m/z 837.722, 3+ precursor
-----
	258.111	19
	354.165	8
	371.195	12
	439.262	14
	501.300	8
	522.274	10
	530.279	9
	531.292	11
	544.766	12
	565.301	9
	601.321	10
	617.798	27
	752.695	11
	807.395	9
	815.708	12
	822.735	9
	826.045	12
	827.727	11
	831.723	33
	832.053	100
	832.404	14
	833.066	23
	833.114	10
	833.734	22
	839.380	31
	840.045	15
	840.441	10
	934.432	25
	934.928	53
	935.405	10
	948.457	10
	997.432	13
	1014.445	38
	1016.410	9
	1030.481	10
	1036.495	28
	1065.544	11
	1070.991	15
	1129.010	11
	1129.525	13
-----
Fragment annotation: 258.111: b2; 371.195: b3; 522.274: y9²⁺; 531.292: y5; 807.395: y7; 831.723: precursor-H2O³⁺; 832.053: precursor-NH3³⁺; 934.432: y17²⁺; 934.928: y17²⁺ 13C; 1014.445: y18²⁺; 1070.991: y19²⁺
Shortlist: {"(cam)-AEILC(cam)ANC(cam)DGHLGHVFEGEGLR": "25%", "AE(cam)ILC(cam)ANC(cam)DGHLGHVFEGEGLR": "15%"}
Neutral mass: 2510.144 Da

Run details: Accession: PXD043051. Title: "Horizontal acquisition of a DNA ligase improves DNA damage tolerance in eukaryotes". Source organism: Adineta vaga. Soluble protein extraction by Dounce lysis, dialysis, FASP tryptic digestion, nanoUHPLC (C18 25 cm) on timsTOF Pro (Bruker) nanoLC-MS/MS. Conditions of this sample: material: whole animal soluble protein extract. The protease here was trypsin. Data were collected on timsTOF Pro.